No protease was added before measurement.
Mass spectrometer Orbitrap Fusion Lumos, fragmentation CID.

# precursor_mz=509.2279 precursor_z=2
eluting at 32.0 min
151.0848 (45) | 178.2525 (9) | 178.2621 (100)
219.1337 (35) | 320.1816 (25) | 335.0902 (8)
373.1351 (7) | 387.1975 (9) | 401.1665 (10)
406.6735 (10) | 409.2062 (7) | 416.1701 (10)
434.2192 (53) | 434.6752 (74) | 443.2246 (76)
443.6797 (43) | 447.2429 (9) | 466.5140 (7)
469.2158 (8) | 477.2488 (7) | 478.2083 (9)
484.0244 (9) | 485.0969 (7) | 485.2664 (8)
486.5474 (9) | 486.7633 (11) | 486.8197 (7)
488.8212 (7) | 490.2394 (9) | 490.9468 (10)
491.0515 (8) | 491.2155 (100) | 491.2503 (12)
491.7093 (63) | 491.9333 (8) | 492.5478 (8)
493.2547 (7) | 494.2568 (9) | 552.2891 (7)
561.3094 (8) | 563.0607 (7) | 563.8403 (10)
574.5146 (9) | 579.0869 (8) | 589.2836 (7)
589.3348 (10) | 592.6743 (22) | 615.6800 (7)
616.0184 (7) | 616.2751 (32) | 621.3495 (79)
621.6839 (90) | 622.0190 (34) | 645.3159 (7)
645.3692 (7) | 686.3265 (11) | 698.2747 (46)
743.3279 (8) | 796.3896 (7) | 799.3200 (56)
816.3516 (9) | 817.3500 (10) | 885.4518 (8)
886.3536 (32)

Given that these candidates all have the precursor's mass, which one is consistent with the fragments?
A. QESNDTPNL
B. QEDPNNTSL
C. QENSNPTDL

Choose B, QEDPNNTSL. Ion matches (b and y): 1 for A, 8 for B and 1 for C.

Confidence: 99%
Fragment assignments:
mz,ion
219.13,y2
320.18,y3
434.22,y4
645.32,y6
373.14,b3
698.27,b6
799.32,b7
886.35,b8